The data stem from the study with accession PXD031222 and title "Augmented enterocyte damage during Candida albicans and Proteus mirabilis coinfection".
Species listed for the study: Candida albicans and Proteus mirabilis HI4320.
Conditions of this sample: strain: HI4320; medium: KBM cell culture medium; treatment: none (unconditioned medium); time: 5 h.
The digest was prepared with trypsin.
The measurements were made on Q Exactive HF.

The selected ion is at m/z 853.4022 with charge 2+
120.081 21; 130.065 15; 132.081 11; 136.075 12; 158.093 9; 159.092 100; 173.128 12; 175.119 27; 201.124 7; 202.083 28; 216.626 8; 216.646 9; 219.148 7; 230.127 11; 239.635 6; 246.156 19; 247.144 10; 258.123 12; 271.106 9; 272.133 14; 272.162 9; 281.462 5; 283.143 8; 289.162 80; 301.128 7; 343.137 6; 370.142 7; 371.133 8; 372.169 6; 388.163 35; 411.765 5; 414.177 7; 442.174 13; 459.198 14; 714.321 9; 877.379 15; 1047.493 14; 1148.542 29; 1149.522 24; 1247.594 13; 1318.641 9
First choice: SNWAVTGLYFYDNR
Chance of being right: 99%
Modified residues: none
Formula: C79H108N20O23
Cleavages seen: 9 of 13
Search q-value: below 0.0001
From protein: Glucose-1-phosphate thymidylyltransferase (rffH, B4F1W2)
Order taken from the database: S1-N2, G7-L8, F10-D12
Peak labels: 120.081 F immonium, 136.075 Y immonium, 158.093 y1-17, 159.092 W immonium, 173.128 VT-28 internal, 175.119 y1, 201.124 VT internal, 202.083 b2, 230.127 WA-28 internal, 258.123 WA internal, 272.133 y2-17, 272.162 AVT internal, 289.162 y2, 301.128 NW internal, 371.133 b3-17, 372.169 NWA internal, 388.163 b3, 442.174 b4-17, 459.198 b4, 714.321 y5, 877.379 y6, 1047.493 y8, 1148.542 y9, 1247.594 y10, 1318.641 y11